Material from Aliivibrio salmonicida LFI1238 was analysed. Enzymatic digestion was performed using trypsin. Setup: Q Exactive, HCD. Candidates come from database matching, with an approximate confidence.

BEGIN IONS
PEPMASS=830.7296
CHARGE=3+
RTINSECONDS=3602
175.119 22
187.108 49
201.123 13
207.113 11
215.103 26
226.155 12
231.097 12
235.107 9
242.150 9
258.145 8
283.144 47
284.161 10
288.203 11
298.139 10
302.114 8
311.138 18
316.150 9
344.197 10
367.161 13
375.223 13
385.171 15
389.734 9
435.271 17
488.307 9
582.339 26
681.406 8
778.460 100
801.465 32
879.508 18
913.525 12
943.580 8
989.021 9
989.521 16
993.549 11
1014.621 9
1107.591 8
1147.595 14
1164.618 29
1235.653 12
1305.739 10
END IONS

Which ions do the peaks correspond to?
| m/z | ion |
|---|---|
| 175.119 | y1 |
| 231.097 | int(TE) |
| 242.150 | int(LAG) |
| 283.144 | a2 |
| 288.203 | y2 |
| 302.114 | int(WD) |
| 311.138 | b2 |
| 344.197 | int(PVF) |
| 389.734 | y6^2 |
| 435.271 | y3 |
| 582.339 | y4 |
| 681.406 | y5 |
| 778.460 | y6 |
| 879.508 | y7 |
| 993.549 | y8 |
| 1107.591 | y9 |
| 1147.595 | y10-NH3 |
| 1164.618 | y10 |
| 1235.653 | y11 |

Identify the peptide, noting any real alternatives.
FYTEEGNWDLAGNNTPVFFLR
Certainty: very high
Other candidates: nothing close
Probably mixed in: DVTSLMEDPKAYQATIQLLVEK (3+, m/z 831.44): b2 215.103, b3 316.150, y3 375.223, y4 488.307, y8 943.580, y9 1014.621, y11 1305.739